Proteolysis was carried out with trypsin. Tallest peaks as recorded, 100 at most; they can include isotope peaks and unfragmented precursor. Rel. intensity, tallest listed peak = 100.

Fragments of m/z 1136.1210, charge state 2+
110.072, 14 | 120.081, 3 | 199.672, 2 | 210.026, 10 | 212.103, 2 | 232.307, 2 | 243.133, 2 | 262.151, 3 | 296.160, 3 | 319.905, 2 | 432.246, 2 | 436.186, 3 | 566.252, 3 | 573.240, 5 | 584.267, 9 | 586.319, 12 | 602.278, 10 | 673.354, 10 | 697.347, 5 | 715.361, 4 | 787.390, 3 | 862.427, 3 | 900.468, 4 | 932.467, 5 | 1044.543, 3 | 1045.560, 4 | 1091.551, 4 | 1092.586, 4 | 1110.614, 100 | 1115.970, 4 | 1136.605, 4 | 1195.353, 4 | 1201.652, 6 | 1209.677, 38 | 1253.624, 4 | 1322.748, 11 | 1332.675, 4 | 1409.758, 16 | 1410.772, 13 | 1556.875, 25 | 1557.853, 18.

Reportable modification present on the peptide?
No.

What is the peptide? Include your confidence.
ELASSGGIFSIVPLLNSPNVEK
Estimated probability: 99%
Lower-ranked matches: none found

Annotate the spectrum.
immonium F 120.08
int. PN 212.10
b2 243.13
b3-H2O 296.16
b7-H2O 584.27
y5 586.32
b7 602.28
y6 673.35
b8-H2O 697.35
b8 715.36
y7 787.39
b9 862.43
y8 900.47
b11-H2O 1044.54
y10-H2O 1092.59
y10 1110.61
y11 1209.68
y12 1322.75
y14 1556.88

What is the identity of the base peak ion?
The ion observed at m/z 1110.614 is y10. It represents the last 10 residues (PLLNSPNVEK), charge 1+.